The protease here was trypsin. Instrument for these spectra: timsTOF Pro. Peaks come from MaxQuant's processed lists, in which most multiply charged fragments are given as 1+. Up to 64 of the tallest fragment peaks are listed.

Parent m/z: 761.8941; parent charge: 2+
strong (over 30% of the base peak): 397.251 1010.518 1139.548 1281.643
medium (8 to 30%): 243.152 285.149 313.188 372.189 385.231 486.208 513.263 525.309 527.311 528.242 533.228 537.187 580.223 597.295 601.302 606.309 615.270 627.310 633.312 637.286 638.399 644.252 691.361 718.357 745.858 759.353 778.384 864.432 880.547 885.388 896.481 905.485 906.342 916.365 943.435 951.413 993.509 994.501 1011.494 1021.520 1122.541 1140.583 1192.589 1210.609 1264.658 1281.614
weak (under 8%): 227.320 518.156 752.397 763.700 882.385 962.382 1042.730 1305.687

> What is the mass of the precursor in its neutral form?
The value is 1521.774 Da, the product of (m/z − 1.00728) and 2.

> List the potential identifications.
- AAVAAENEEIGAHIK: 99%

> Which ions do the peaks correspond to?
313.188 (b4), 397.251 (y3), 513.263 (b6), 525.309 (y5), 597.295 (y11-NH3 2+), 627.310 (b7), 638.399 (y6), 885.388 (b9), 896.481 (y8), 993.509 (y9-NH3), 1010.518 (y9), 1122.541 (y10-NH3), 1139.548 (y10), 1192.589 (y11-H2O), 1210.609 (y11), 1281.643 (y12)

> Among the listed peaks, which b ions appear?
b4, b6, b7 and b9.

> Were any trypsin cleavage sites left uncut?
No missed cleavages.